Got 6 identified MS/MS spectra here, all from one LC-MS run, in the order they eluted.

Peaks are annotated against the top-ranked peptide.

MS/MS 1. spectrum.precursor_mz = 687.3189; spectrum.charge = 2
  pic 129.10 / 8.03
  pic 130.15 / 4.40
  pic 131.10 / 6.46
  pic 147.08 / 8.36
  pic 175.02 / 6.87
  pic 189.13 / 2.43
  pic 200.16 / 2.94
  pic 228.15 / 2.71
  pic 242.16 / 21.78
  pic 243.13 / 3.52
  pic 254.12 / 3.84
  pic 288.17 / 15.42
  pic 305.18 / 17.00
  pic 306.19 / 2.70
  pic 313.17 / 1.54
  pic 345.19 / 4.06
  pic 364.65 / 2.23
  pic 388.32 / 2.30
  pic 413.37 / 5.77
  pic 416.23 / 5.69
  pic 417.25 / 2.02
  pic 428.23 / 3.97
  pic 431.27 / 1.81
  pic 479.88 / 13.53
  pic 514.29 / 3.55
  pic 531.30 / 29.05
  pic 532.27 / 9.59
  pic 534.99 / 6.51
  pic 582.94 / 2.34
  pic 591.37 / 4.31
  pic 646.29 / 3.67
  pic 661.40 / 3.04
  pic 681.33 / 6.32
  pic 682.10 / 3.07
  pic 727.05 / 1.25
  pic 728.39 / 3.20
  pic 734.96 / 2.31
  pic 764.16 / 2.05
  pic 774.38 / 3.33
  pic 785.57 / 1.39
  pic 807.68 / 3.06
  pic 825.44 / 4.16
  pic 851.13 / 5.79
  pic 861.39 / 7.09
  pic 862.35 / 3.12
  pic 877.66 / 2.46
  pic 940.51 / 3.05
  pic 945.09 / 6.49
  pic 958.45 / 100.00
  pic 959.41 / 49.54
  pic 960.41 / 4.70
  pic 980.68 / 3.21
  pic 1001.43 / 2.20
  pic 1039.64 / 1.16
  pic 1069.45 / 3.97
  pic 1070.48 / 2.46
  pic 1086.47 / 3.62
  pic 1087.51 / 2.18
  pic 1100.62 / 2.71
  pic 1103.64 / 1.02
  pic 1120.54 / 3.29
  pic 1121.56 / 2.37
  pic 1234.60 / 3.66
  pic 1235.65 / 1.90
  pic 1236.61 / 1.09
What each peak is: 147.08 [a2], 175.02 [b2], 288.17 [b3], 306.19 [y2], 479.88 [y8(2+)], 514.29 [y4-NH3], 531.30 [y4], 532.27 [y4 iso1], 646.29 [y5], 728.39 [b7], 774.38 [y6], 825.44 [b8-H2O], 861.39 [y7], 862.35 [y7 iso1], 958.45 [y8], 959.41 [y8 iso1], 1069.45 [y9-NH3], 1070.48 [y9-NH3 iso1], 1086.47 [y9], 1087.51 [y9 iso1]
Candidate: ACLQPSQDPQMR [0.90]
Protein: Dynein axonemal assembly factor 5 (DNAAF5, Q86Y56)

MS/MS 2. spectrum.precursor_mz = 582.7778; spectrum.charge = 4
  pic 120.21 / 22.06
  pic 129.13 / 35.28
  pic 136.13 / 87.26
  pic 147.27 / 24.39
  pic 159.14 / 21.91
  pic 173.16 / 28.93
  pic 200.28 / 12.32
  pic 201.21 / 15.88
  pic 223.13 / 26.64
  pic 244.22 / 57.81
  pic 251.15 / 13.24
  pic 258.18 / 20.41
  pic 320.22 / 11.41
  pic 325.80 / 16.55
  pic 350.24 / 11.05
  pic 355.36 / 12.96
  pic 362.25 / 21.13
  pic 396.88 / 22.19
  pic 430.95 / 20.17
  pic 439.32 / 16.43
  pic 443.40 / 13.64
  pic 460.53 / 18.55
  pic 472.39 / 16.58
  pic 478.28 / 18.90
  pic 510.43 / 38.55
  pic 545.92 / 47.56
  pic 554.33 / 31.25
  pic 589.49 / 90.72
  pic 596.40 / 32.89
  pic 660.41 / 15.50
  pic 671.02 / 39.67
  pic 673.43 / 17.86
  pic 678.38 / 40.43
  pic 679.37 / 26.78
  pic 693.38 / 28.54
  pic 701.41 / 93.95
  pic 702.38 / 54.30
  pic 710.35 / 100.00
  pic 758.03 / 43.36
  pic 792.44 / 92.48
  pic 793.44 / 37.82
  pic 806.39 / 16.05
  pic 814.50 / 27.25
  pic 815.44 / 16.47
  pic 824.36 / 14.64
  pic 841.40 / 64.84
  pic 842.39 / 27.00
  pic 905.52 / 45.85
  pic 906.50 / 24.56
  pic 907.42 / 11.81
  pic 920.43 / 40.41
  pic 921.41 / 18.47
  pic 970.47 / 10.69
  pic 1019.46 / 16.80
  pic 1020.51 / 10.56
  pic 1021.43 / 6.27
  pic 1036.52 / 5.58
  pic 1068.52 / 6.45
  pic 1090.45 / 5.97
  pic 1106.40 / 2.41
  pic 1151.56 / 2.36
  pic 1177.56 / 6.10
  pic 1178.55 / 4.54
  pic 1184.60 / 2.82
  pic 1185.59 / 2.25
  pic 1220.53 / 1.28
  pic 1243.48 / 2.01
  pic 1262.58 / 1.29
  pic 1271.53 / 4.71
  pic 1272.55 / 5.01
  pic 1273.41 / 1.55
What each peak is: 120.21 [F immonium], 129.13 [y1-H2O], 136.13 [Y immonium], 147.27 [y1], 244.22 [y2], 439.32 [b3], 510.43 [y9(2+)], 545.92 [y10(2+)], 554.33 [b4], 589.49 [y11(2+)], 660.41 [y6-H2O], 671.02 [y12(2+)], 673.43 [a5], 678.38 [y6], 701.41 [b5], 702.38 [b5 iso1], 758.03 [y14(2+)], 806.39 [y7], 814.50 [b6], 815.44 [b6 iso1], 920.43 [y8], 921.41 [y8 iso1], 970.47 [b8-H2O], 1019.46 [y9], 1020.51 [y9 iso1], 1090.45 [y10], 1151.56 [b9], 1177.56 [y11], 1178.55 [y11 iso1], 1220.53 [b10-H2O]
Candidate: KYFDFLSSYSAVNQGHCHPK [0.90]
Protein: Ornithine aminotransferase, mitochondrial (OAT, P04181)

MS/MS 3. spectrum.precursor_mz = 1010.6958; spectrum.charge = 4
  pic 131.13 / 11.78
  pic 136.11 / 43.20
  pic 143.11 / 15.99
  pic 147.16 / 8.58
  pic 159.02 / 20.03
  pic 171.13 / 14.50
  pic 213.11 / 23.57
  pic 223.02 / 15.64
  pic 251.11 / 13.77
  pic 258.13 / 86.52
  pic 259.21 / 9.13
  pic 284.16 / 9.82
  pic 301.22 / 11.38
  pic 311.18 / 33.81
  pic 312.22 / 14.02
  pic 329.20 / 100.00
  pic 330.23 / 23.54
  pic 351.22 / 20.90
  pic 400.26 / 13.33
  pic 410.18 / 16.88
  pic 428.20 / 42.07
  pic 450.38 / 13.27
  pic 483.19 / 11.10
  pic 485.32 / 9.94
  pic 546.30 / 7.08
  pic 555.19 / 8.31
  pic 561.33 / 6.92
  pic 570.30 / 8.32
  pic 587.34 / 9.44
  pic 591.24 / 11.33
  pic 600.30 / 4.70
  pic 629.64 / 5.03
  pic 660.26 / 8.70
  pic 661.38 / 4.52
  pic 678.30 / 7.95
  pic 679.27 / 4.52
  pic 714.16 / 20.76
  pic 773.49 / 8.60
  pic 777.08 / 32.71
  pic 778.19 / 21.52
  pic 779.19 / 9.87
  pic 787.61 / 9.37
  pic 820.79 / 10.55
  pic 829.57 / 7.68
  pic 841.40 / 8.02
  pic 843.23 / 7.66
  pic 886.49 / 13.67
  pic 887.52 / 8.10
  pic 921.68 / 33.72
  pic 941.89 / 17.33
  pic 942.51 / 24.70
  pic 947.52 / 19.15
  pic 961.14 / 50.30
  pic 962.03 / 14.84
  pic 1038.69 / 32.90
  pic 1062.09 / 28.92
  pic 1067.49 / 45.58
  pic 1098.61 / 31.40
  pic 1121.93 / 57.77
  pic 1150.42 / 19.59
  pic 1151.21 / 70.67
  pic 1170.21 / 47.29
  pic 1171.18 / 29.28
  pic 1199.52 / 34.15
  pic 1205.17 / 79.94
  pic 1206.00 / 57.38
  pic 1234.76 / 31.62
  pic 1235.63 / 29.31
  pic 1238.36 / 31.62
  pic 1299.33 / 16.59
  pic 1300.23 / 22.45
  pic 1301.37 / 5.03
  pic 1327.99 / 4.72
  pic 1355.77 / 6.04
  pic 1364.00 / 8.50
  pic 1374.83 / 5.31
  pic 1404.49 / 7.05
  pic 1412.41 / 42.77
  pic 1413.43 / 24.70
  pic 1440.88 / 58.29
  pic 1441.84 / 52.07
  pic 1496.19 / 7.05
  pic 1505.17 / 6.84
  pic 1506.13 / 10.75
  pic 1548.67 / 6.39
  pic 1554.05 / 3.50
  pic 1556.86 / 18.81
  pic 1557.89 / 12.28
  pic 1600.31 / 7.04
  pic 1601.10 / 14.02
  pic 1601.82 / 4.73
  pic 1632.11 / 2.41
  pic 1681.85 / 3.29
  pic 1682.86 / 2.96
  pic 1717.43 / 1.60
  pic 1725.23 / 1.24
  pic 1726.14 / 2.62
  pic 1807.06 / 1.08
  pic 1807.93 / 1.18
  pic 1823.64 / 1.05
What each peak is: 131.13 [a2], 136.11 [Y immonium], 147.16 [y1], 258.13 [b3], 301.22 [a4], 311.18 [b4-H2O], 329.20 [b4], 351.22 [y3], 400.26 [a5], 410.18 [b5-H2O], 428.20 [b5], 450.38 [y4], 570.30 [y5-NH3], 587.34 [y5], 591.24 [b6], 660.26 [b7-H2O], 661.38 [b7-H2O iso1], 678.30 [b7], 679.27 [b7 iso1], 714.16 [y12(2+)], 773.49 [y6], 841.40 [b8], 886.49 [y7], 887.52 [y7 iso1], 941.89 [y24(3+)], 961.14 [y25(3+)], 1062.09 [y18(2+)], 1067.49 [y28(3+)], 1098.61 [y9], 1121.93 [y29(3+)], 1170.21 [y20(2+)], 1199.52 [b12-H2O], 1205.17 [y31(3+)], 1234.76 [y21(2+)], 1238.36 [y32(3+)], 1299.33 [y22(2+)], 1364.00 [y23(2+)], 1412.41 [y24(2+)], 1440.88 [y25(2+)], 1496.19 [y26-H2O(2+)], 1505.17 [y26(2+)], 1556.86 [y27(2+)], 1600.31 [y28(2+)], 1681.85 [y29(2+)]
Candidate: SAVAVYSYSCEGPEEESEDDSHLEGRDPDIWHVGFK [0.90]
Protein: Alpha-ketoglutarate-dependent dioxygenase FTO (FTO, Q9C0B1)

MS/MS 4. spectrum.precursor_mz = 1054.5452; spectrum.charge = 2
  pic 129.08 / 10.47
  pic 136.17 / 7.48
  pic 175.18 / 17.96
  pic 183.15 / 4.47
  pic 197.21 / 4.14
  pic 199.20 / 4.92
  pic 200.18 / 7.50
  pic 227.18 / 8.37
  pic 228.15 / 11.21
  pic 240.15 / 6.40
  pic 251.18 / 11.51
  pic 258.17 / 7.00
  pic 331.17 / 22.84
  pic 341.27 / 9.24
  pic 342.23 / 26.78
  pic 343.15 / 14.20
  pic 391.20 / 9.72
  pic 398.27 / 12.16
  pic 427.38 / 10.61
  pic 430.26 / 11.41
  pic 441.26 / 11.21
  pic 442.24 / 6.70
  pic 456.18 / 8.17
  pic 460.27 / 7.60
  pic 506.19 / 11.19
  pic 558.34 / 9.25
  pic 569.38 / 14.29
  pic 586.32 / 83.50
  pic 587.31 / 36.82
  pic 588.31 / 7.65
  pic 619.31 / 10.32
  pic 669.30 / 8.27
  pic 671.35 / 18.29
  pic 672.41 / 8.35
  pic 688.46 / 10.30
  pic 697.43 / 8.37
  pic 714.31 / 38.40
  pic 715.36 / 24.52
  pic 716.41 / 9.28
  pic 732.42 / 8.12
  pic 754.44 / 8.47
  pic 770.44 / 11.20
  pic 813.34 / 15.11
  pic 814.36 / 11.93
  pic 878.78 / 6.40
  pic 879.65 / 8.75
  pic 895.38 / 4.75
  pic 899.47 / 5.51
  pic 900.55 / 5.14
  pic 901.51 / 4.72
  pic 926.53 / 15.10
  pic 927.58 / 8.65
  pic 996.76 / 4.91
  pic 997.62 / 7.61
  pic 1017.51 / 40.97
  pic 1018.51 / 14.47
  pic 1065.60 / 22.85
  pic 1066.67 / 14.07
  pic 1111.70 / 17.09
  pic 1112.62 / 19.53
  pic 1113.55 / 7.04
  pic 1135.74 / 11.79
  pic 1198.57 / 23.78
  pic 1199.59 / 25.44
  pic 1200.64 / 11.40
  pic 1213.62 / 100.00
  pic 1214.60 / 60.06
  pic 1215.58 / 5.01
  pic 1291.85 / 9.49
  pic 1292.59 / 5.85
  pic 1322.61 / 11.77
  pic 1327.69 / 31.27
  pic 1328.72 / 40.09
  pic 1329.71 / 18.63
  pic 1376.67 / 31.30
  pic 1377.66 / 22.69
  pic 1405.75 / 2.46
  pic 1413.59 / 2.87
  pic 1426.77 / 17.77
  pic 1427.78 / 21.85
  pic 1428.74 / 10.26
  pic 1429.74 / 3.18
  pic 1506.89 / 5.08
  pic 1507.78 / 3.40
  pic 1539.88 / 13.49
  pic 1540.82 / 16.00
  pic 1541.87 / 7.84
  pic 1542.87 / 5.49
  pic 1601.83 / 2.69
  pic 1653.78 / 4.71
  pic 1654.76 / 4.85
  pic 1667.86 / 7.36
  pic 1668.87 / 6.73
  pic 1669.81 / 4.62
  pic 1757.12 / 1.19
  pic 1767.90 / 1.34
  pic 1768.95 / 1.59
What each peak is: 136.17 [Y immonium], 175.18 [y1], 199.20 [a2], 227.18 [b2], 342.23 [b3], 427.38 [a4], 569.38 [b5], 714.31 [b6-H2O], 732.42 [b6], 770.44 [y13(2+)], 895.38 [b7], 1017.51 [y9], 1018.51 [y9 iso1], 1213.62 [y11], 1214.60 [y11 iso1], 1376.67 [y12], 1377.66 [y12 iso1], 1539.88 [y13], 1540.82 [y13 iso1], 1653.78 [y14], 1654.76 [y14 iso1]
Candidate: IIDINYYPVPEACLSNKR [0.90]
Protein: Ribonucleoside-diphosphate reductase large subunit (RRM1, P23921)

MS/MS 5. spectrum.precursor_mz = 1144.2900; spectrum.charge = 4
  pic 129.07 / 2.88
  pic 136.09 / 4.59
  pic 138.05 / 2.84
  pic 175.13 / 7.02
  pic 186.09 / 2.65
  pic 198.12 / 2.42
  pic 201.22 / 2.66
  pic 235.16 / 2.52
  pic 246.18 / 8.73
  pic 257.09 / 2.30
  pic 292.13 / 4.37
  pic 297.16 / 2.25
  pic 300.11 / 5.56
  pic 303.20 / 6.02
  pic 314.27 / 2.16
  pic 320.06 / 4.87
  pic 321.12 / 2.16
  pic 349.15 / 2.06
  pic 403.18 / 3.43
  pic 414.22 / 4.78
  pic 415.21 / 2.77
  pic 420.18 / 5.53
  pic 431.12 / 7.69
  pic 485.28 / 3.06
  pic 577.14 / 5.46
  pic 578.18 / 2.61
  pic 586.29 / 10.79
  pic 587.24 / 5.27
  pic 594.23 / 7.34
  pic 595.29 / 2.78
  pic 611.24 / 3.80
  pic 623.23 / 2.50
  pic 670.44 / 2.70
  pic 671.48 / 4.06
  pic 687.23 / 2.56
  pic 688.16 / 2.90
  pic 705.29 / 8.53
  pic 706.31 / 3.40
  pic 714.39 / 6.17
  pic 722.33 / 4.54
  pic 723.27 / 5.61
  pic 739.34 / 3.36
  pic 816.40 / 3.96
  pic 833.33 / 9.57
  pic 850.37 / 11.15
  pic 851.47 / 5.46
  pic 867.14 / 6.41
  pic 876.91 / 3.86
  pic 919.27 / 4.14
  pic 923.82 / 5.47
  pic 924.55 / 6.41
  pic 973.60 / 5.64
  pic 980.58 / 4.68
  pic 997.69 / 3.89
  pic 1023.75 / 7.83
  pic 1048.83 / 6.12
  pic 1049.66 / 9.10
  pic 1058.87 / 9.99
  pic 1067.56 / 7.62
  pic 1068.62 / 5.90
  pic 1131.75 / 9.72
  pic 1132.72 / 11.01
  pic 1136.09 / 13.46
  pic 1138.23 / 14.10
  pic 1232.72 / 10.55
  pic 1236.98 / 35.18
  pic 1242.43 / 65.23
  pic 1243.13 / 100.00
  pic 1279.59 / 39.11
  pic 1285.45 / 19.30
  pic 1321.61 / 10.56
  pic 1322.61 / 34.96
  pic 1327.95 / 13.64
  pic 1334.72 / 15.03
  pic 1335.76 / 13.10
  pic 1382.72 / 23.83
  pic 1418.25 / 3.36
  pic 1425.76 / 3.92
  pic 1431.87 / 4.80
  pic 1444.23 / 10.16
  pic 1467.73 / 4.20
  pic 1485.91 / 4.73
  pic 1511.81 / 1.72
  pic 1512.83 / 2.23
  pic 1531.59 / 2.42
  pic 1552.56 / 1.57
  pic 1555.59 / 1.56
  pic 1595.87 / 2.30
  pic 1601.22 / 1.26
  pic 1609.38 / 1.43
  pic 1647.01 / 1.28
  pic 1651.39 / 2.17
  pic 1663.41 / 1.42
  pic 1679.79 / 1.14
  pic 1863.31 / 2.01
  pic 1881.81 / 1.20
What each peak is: 136.09 [Y immonium], 175.13 [y1], 246.18 [b2], 303.20 [b3], 403.18 [a4], 414.22 [b4-NH3], 431.12 [b4], 577.14 [b5-NH3], 578.18 [b5-NH3 iso1], 594.23 [b5], 595.29 [b5 iso1], 623.23 [y5], 705.29 [b6-NH3], 706.31 [b6-NH3 iso1], 722.33 [b6], 833.33 [b7-NH3], 850.37 [b7], 851.47 [b7 iso1], 867.14 [y15(2+)], 973.60 [y17(2+)], 980.58 [y8], 1058.87 [y19(2+)], 1067.56 [y9], 1068.62 [y9 iso1], 1138.23 [y30(3+)], 1242.43 [y33(3+)], 1285.45 [y34(3+)], 1327.95 [y35(3+)], 1467.73 [y13], 1595.87 [y14]
Candidate: MNGQYQQPTDSLNNDNKYSLFAVVNHQGTLESGHYTSFIR [0.99]
Share of listed intensity explained: 34%
Cleavages seen: 16 of 39
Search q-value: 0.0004
Protein: Ubiquitin carboxyl-terminal hydrolase 22 (USP22, Q9UPT9)

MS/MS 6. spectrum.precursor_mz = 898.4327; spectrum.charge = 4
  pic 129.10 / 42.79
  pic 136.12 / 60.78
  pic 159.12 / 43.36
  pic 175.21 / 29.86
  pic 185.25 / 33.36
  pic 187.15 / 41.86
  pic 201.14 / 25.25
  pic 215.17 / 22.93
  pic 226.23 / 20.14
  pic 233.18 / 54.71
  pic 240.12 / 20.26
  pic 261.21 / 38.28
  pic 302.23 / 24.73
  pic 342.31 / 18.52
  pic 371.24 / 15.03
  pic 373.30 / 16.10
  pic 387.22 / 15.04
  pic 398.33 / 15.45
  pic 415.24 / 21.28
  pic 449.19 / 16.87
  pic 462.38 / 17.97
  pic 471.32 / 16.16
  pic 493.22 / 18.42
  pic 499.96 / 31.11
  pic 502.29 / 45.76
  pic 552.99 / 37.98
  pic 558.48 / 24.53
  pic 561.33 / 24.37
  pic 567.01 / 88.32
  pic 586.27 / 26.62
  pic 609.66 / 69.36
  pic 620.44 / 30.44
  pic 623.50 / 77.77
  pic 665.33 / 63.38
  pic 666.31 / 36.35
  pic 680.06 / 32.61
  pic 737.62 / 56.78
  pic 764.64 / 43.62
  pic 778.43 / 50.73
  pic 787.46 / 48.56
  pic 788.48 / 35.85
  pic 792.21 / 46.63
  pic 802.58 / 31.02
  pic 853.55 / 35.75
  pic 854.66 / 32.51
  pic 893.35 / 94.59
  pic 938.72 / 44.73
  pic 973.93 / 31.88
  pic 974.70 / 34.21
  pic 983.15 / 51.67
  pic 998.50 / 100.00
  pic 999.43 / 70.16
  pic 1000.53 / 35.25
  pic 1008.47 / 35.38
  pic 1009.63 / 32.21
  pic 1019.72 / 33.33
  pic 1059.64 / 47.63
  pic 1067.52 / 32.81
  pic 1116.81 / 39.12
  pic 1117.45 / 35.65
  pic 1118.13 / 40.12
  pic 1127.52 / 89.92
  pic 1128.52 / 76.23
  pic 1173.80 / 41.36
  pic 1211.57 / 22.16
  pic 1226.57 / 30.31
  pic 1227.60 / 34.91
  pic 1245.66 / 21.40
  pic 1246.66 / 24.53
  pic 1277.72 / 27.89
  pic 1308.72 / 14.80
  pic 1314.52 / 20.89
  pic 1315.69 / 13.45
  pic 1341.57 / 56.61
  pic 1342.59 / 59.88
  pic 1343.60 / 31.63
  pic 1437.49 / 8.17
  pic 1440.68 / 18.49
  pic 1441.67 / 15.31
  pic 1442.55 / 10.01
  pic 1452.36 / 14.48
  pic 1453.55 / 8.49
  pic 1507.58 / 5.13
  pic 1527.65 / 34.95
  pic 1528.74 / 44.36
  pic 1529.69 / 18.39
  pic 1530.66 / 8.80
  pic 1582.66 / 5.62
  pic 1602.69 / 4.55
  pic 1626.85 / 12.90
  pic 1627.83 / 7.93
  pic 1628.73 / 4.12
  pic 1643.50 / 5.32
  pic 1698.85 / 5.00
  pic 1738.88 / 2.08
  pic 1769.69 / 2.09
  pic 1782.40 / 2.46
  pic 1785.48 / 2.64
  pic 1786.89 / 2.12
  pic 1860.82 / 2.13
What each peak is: 136.12 [Y immonium], 175.21 [y1], 233.18 [a2], 261.21 [b2], 415.24 [y3], 471.32 [y7(2+)], 499.96 [y8(2+)], 502.29 [y4], 561.33 [b4], 567.01 [b9(2+) or y15(3+)], 623.50 [b10(2+)], 665.33 [y5], 666.31 [y5 iso1], 680.06 [b11(2+)], 737.62 [b12(2+)], 778.43 [y6], 853.55 [b14(2+)], 893.35 [y16(2+) or y24(3+)], 938.72 [b25(3+) or b16-H2O(2+)], 983.15 [b17(2+)], 998.50 [y8], 999.43 [y8 iso1], 1059.64 [y19(2+)], 1117.45 [y20(2+)], 1127.52 [y9], 1128.52 [y9 iso1], 1173.80 [y21(2+)], 1226.57 [y10], 1245.66 [b10], 1341.57 [y11], 1342.59 [y11 iso1], 1440.68 [y12], 1441.67 [y12 iso1], 1527.65 [y13], 1602.69 [b13], 1626.85 [y14], 1627.83 [y14 iso1]
Candidate: LFYHKPQFAILDECTSAVSVDVEGYIYSHCR [0.90]
Protein: ATP-binding cassette sub-family D member 3 (ABCD3, P28288)

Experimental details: The analysed material came from Homo sapiens. The study asks whether the two splice isoforms of CDC42, the ubiquitous (CDC42u) and the brain isoform (CDC42b), bind different partners. GFP-tagged constitutively active forms of each isoform, and a GFP-only control, were expressed in HEK cells and pulled down with GFP-Trap beads. Co-precipitated proteins were identified by LC-MS/MS with 4 replicates per condition. For digestion, trypsin was used. Mass spectrometer: Orbitrap Fusion. Fragmentation method: HCD. MS2 resolution: low (0.5 m/z tolerance).